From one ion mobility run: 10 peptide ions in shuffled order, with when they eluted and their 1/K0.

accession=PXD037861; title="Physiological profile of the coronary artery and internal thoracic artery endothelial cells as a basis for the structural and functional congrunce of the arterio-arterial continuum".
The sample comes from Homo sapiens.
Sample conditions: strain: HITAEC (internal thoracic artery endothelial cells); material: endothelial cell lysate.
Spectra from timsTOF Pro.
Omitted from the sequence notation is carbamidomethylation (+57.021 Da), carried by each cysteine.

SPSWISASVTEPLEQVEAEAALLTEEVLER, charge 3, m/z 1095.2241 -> 1/K0 1.239, RT 47.4 min
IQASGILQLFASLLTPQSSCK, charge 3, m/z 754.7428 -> 1/K0 0.915, RT 47.3 min
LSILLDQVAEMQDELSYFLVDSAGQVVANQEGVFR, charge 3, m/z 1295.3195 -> 1/K0 1.202, RT 47.5 min
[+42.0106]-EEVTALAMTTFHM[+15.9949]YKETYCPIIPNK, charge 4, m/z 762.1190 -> 1/K0 0.973, RT 34.6 min
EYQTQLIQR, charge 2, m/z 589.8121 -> 1/K0 0.928, RT 13.8 min
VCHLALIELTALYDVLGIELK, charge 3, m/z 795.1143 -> 1/K0 1.064, RT 47.0 min
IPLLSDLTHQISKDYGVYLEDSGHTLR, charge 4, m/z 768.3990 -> 1/K0 1.012, RT 39.4 min
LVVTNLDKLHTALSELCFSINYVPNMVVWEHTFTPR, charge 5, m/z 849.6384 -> 1/K0 1.070, RT 46.6 min
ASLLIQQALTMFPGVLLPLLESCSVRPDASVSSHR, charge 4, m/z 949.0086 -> 1/K0 1.131, RT 47.1 min
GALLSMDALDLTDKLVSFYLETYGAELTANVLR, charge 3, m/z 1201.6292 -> 1/K0 1.183, RT 47.6 min